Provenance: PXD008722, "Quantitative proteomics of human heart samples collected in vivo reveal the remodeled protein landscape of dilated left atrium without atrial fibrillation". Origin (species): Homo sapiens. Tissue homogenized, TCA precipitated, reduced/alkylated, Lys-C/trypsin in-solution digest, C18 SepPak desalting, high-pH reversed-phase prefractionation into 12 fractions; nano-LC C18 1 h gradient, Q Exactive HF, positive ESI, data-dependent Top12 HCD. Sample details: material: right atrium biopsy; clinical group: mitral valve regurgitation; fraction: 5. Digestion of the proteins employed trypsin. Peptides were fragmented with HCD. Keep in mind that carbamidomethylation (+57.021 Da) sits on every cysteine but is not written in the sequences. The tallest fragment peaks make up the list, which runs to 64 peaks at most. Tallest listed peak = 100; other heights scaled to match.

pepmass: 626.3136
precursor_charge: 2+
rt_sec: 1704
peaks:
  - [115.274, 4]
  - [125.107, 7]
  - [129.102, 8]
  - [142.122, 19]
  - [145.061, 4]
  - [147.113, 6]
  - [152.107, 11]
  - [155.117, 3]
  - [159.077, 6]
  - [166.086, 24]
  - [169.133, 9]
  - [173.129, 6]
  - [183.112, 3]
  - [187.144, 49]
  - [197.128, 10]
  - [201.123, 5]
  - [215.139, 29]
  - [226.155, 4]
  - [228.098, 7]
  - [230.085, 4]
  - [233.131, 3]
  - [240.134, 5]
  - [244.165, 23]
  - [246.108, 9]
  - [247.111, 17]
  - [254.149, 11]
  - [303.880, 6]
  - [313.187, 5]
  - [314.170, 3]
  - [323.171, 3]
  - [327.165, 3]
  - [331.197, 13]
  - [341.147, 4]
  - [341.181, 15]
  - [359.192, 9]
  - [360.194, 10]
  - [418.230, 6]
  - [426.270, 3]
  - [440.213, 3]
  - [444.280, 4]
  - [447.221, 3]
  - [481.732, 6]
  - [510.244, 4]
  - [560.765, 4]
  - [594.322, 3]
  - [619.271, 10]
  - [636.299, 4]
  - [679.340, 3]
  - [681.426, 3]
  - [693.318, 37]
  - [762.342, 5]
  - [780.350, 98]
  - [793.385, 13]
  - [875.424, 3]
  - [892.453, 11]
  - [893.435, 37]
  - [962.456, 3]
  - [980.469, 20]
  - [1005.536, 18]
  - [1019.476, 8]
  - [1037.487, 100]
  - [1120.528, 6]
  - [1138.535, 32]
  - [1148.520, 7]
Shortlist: {"LTGSLSGW(diox)SSPK": "highly likely"}
Modifications: dioxidation on W8
Elemental formula: C54H86N14O20
Share of listed intensity explained: 76%
Backbone bonds with an ion: 11 of 11
Source protein: Aconitate hydratase, mitochondrial (ACO2, Q99798)
Species: Homo sapiens
Observed mass: 1250.613 Da
Peak assignments:
147.113 → y1 +K
244.165 → y2 +P
331.197 → y3 +S
418.230 → y4 +S
636.299 → y5 +W(diox)
693.318 → y6 +G
780.350 → y7 +S
893.435 → y8 +L
447.221 → y8++
980.469 → y9 +S
1037.487 → y10 +G
1138.535 → y11 +T
215.139 → b2 +LT
359.192 → b4 +GS
129.102 → y1-H2O
226.155 → y2-H2O
313.187 → y3-H2O
314.170 → y3-NH3
619.271 → y5-NH3
762.342 → y7-H2O
875.424 → y8-H2O
962.456 → y9-H2O
481.732 → y9-H2O++
1019.476 → y10-H2O
510.244 → y10-H2O++
1120.528 → y11-H2O
560.765 → y11-H2O++
197.128 → b2-H2O
254.149 → b3-H2O
341.181 → b4-H2O
187.144 → a2
145.061 → int(GS)
159.077 → int(TG)
173.129 → int(SL-CO)
183.112 → int(SL-H2O)
201.123 → int(SL)
228.098 → int(TGS-H2O)
246.108 → int(TGS)